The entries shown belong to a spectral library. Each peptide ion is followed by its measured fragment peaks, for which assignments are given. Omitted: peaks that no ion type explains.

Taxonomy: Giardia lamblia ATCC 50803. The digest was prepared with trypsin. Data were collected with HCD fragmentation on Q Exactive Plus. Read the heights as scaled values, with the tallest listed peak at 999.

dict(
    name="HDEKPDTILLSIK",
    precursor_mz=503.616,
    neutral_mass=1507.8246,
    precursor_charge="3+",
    mz_values=[110.072, 129.102, 130.086, 147.113, 253.093, 260.197, 361.658, 403.176, 525.266, 573.397],
    intensity_values=[999, 739, 421, 617, 167, 169, 142, 126, 124, 176],
    ion=["imm H", "y1-H2O+", "y1-NH3+", "y1+", "b2+", "y2+", "b6++", "b7-H2O++", "b9++", "y5+"]
)
Confidence in the match: 0.99

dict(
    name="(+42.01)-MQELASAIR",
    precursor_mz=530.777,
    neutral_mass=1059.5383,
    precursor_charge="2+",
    mz_values=[84.045, 86.097, 101.071, 102.055, 104.053, 146.063, 159.076, 174.058, 175.119, 258.108, 302.117, 435.246, 446.271, 517.310, 630.393, 759.439],
    intensity_values=[136, 999, 157, 83, 65, 53, 90, 52, 112, 60, 53, 63, 69, 120, 67, 57],
    ion=["imm E-H2O", "imm L/I", "imm Q", "imm E", "imm M", "a1+", "internal AS", "b1+", "y1+", "internal QE", "b2+", "y8-H2O++", "y4+", "y5+", "y6+", "y7+"]
)
Confidence in the match: 0.99

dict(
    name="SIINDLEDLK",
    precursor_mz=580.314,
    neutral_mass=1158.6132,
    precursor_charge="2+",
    mz_values=[84.045, 84.081, 86.097, 87.056, 129.103, 130.086, 147.113, 173.128, 201.123, 228.133, 230.078, 260.197, 343.161, 358.160, 375.225, 472.201, 473.188, 504.266, 617.350, 732.378, 829.395, 846.420, 959.504],
    intensity_values=[51, 48, 926, 39, 58, 36, 73, 999, 379, 45, 29, 119, 70, 26, 71, 42, 29, 59, 69, 103, 38, 265, 281],
    ion=["imm E-H2O", "imm K-NH3", "imm L/I", "imm N", "y1-H2O+", "y1-NH3+", "y1+", "a2+", "b2+", "internal IN", "internal ND", "y2+", "internal IND", "internal DLE", "y3+", "internal NDLE", "internal DLED", "y4+", "y5+", "y6+", "y7-NH3+", "y7+", "y8+"]
)
Confidence in the match: 0.99

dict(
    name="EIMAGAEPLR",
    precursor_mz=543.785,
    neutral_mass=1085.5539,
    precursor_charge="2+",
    mz_values=[84.045, 86.097, 101.071, 102.055, 104.053, 129.066, 175.090, 175.119, 203.085, 215.139, 225.123, 243.134, 356.164, 368.229, 374.175, 385.256, 514.299, 585.335, 642.357, 713.395, 844.434],
    intensity_values=[120, 999, 97, 106, 667, 100, 119, 221, 92, 931, 102, 386, 247, 92, 76, 282, 97, 101, 783, 641, 414],
    ion=["imm E-H2O", "imm L/I", "internal AG-CO", "a1+", "imm M", "internal AG", "internal MA-CO", "y1+", "internal MA", "a2+", "b2-H2O+", "b2+", "b3-H2O+", "y3-NH3+", "b3+", "y3+", "y4+", "y5+", "y6+", "y7+", "y8+"]
)
Confidence in the match: 0.99